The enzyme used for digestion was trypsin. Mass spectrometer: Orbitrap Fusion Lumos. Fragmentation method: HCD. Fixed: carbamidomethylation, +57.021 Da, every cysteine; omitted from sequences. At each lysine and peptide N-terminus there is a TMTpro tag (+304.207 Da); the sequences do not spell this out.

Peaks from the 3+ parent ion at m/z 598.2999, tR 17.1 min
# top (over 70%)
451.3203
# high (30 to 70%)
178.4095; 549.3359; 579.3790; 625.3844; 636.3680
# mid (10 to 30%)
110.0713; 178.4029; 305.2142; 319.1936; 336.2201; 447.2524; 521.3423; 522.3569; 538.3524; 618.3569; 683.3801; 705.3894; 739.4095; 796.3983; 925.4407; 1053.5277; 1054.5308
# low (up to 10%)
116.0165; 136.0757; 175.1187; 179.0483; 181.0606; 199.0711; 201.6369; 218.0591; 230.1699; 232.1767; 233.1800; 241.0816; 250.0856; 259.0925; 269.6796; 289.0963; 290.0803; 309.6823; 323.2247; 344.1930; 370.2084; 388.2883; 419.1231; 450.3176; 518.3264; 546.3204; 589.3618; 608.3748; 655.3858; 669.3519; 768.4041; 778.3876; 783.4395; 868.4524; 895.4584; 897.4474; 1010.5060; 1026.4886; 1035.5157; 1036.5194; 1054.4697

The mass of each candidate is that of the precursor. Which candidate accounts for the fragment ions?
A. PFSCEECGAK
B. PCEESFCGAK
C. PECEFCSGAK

A, that is, PFSCEECGAK.

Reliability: confident
Fragment matches:
| m/z | ion |
|---|---|
| 451.3203 | y1 |
| 579.3790 | y3 |
| 549.3359 | b2 |
| 636.3680 | b3 |
| 522.3569 | y2 |
| 305.2142 | tag ion |
| 739.4095 | y4 |
| 925.4407 | b5 |
| 796.3983 | b4 |
| 618.3569 | b3-H2O |
| 521.3423 | a2 |
| 241.0816 | EE-H2O internal |
| 290.0803 | CE internal |
| 897.4474 | a5 |
| 768.4041 | a4 |
| 259.0925 | EE internal |
| 608.3748 | a3 |
| 868.4524 | y5 |
| 419.1231 | CEE internal |
| 778.3876 | b4-H2O |
| 289.0963 | CGA internal |
| 370.2084 | y4²⁺ |
| 218.0591 | CG internal |